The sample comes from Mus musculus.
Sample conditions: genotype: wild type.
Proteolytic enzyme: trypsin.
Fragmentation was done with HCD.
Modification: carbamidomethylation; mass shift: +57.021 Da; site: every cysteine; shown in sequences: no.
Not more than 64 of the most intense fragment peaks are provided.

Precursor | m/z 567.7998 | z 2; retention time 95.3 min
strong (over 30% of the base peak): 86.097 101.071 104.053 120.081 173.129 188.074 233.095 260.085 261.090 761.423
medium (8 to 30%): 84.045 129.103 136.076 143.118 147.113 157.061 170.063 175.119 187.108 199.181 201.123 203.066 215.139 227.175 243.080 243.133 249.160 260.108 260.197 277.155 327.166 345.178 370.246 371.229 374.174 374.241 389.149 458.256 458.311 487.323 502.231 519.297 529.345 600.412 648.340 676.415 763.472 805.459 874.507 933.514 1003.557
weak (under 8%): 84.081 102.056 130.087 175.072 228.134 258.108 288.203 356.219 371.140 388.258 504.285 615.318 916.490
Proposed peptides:
  MEILEMQLK 99%
Modified residues: none
Mass error: +2.3 ppm
Measured neutral mass: 1133.585 Da
Order not shown by the fragments: none
Annotated peaks: 147.113 (y1), 260.197 (y2), 388.258 (y3), 519.297 (y4), 648.340 (y5), 761.423 (y6), 874.507 (y7), 1003.557 (y8), 261.090 (b2), 374.174 (b3), 129.103 (y1-H2O), 130.087 (y1-NH3), 370.246 (y3-H2O), 371.229 (y3-NH3), 243.080 (b2-H2O), 233.095 (a2), 199.181 (IL-CO internal), 215.139 (EI-CO internal), 227.175 (IL internal), 243.133 (EI internal), 260.108 (MQ internal), 356.219 (EIL internal), 371.140 (EMQ-H2O internal), 389.149 (EMQ internal), 502.231 (LEMQ internal), 84.045 (immonium E-H2O), 84.081 (immonium K-NH3), 86.097 (immonium L/I), 101.071 (immonium Q), 102.056 (immonium E), 104.053 (immonium M)
Likely co-fragmented peptide: SLQEFAAVLR (2+, m/z 567.32): 175.119 (y1), 201.123 (b2), 288.203 (y2), 458.311 (y4), 529.345 (y5), 676.415 (y6), 805.459 (y7), 933.514 (y8)